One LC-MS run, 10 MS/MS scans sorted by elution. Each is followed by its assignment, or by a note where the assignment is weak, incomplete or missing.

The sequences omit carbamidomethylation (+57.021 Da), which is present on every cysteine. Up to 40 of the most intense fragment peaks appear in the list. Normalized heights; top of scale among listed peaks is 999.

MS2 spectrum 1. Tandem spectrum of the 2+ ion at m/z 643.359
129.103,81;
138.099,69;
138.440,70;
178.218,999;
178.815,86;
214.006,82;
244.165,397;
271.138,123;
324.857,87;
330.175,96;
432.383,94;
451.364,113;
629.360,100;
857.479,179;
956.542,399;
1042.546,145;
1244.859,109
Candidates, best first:
1. SK[GG]VDISQGIPK (good, 90%)
Bonds covered: 4 of 10
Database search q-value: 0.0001
Precursor neutral mass: 1284.703 Da
What each peak is: 244.165 y2 | 629.360 y6 | 857.479 y8 | 956.542 y9 | 330.175 b2 | 1042.546 b9 | 129.103 y1-H2O

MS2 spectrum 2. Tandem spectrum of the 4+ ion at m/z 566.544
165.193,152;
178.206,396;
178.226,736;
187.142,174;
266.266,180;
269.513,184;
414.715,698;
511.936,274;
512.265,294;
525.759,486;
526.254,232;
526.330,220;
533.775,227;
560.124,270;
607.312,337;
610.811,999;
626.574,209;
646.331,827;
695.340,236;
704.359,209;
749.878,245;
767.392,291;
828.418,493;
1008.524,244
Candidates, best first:
1. QSVTNSIK[GG]AGLTDQVSHHAR (good, 90%)
Bonds covered: 5 of 19
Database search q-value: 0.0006
Precursor neutral mass: 2262.147 Da
What each peak is: 607.312 y5 | 525.759 y9²⁺ | 610.811 y11²⁺ | 646.331 y12²⁺ | 511.936 y13³⁺ | 512.265 y13³⁺ M+1

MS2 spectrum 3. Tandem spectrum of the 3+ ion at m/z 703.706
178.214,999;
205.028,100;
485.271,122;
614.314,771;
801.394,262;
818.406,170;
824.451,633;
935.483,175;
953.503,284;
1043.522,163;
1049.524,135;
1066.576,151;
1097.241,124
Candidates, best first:
1. KGQEVCVK[GG]IEPIPGESPK (good, 90%)
Bonds covered: 5 of 17
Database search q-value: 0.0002
Precursor neutral mass: 2108.096 Da
What each peak is: 614.314 y6 | 824.451 y8 | 953.503 y9 | 1066.576 y10 | 801.394 b7 | 1043.522 b8 | 935.483 y9-H2O | 485.271 int(K[GG]IE)

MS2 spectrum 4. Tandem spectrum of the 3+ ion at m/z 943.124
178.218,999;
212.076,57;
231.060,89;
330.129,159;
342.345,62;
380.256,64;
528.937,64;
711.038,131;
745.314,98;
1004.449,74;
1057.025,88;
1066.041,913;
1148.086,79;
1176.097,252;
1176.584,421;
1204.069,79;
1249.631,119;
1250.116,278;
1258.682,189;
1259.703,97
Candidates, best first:
1. DDVFGYPQQFEDKPALSK[GG]TEDRK (tentative, 55%)
Precursor neutral mass: 2826.350 Da
What each peak is: 1258.682 y10 | 1066.041 y17²⁺ | 1176.097 y19²⁺ | 1249.631 y20²⁺ | 231.060 b2 | 330.129 b3 | 1057.025 y17-H2O²⁺ | 745.314 int(PQQFED)

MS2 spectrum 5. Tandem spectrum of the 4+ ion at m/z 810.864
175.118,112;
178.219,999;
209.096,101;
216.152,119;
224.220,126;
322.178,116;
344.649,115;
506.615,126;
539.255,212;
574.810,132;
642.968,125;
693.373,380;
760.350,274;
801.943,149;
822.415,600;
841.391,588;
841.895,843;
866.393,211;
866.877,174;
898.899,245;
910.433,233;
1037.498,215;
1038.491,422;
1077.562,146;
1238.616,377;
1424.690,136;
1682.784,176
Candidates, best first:
1. FREFLESQEDYDPCWSLQEK[GG]YNSR (good, 90%)
Bonds covered: 11 of 23
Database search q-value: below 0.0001
Precursor neutral mass: 3239.427 Da
What each peak is: 175.118 y1 | 539.255 y4 | 910.433 y6 | 1038.491 y7 | 1238.616 y9 | 1424.690 y10 | 841.391 y12²⁺ | 898.899 y13²⁺ | 693.373 b5 | 822.415 b6 | 1037.498 b8 | 841.895 y12²⁺ M+1

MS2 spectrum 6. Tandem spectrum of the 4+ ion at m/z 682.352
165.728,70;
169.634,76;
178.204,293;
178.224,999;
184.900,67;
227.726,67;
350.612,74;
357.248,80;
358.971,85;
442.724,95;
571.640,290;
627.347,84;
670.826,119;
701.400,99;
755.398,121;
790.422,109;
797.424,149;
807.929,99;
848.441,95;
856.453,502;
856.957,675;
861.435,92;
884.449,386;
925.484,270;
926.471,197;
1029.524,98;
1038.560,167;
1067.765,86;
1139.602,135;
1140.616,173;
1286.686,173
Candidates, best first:
1. AK[GG]LEAQEMPSQLFTLGASEHSPLK (good, 90%)
Bonds covered: 11 of 23
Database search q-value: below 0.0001
Precursor neutral mass: 2725.379 Da
What each peak is: 357.248 y3 | 797.424 y7 | 925.484 y9 | 1038.560 y10 | 1139.602 y11 | 1286.686 y12 | 807.929 y15²⁺ | 856.453 y16²⁺ | 627.347 b5 | 755.398 b6 | 884.449 b7 | 442.724 b7²⁺ | 856.957 y16²⁺ M+1

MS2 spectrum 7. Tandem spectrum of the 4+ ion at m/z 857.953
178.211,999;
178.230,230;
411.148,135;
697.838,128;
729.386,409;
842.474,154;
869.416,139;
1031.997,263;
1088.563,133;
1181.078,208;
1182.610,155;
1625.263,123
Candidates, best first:
1. ATDIPVSHCLLHEDFVVELQGLLLPQDK[GG]K (tentative, 50%)
2. ATDIPVSHCLLHEDFVVELQGLLLPQDKK[GG] (speculative, 10%)
Precursor neutral mass: 3427.783 Da
What each peak is, taking the likeliest candidate: 729.386 y5 | 842.474 y6 | 1031.997 b18²⁺ | 1181.078 b21²⁺

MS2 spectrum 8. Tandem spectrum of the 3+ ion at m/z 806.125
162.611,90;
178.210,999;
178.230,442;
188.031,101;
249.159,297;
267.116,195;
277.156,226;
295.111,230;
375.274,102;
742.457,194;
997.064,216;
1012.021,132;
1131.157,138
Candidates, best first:
1. YIFPTLDK[GG]PSVVSLQNLIVR (tentative, 60%)
Precursor neutral mass: 2415.353 Da
What each peak is: 742.457 y6 | 997.064 y17²⁺ | 277.156 b2 | 249.159 a2

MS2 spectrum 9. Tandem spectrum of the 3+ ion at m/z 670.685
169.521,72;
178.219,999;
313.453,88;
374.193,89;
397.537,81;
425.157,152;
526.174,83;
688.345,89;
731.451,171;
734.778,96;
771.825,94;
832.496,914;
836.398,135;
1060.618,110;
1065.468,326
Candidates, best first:
1. MK[GG]LSDFNDITNMLLLK (good, 90%)
Bonds covered: 5 of 15
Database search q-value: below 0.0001
Precursor neutral mass: 2009.033 Da
What each peak is: 731.451 y6 | 832.496 y7 | 1060.618 y9 | 836.398 b6 | 1065.468 b8

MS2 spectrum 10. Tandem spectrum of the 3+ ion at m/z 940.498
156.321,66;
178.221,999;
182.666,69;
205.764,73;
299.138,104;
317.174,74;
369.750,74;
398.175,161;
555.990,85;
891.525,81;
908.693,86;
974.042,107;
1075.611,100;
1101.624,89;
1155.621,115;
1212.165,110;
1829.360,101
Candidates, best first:
1. VCHLCIEQQQLDKPVLDK[GG]ARVR (speculative, 30%)
2. VCHLCIEQQQLDK[GG]PVLDKARVR (speculative, 30%)
Precursor neutral mass: 2818.472 Da
What each peak is, taking the likeliest candidate: 1075.611 y17²⁺ | 1155.621 y18²⁺ | 1212.165 y19²⁺

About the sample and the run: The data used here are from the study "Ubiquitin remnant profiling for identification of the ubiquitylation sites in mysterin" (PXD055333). Species sampled: Homo sapiens. Sample conditions: strain: HEK293T; material: cells; genotype: mysterin wild type overexpression; extract: K-ε-GG ubiquitin remnant peptide enrichment. Cleaved with trypsin. Instrument used: Orbitrap Fusion Lumos. Fragmentation used: HCD.